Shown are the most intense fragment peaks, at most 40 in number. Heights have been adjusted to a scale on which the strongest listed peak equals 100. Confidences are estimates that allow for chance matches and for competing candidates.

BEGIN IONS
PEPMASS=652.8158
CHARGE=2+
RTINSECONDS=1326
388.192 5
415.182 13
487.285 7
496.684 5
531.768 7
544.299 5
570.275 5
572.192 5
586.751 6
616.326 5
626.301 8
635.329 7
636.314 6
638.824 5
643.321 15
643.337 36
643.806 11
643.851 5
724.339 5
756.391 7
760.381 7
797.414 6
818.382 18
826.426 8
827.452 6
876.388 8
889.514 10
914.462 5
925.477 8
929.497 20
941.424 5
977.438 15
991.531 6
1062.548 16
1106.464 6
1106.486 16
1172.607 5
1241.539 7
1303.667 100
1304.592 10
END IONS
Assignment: VVETDEDIQEK (90%)
Modifications: none | Elemental formula: C54H89N13O24 | Precursor mass error: +2.1 ppm | Intensity explained: 11% | Bond coverage: 3 of 10 | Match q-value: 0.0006 | Protein: Leucine--tRNA ligase (leuS, A0A3M7TJ54) | Location: 416-426 | Taxon: Chryseobacterium nematophagum | Precursor neutral mass: 1303.617 Da | Stretches of unproven order: D5-K11
Peak labels:
mz,ion
876.39,y7+
977.44,y8+
1106.49,y9+
643.81,precursor-H2O++

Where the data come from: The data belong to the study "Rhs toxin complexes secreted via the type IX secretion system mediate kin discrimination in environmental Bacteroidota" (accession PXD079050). organism=Chryseobacterium nematophagum. Sample conditions: material: culture supernatant (secreted proteins); genotype: wild type; time: overnight culture; extract: TCA precipitation. Digestion enzyme: trypsin. The measurements were made on timsTOF HT.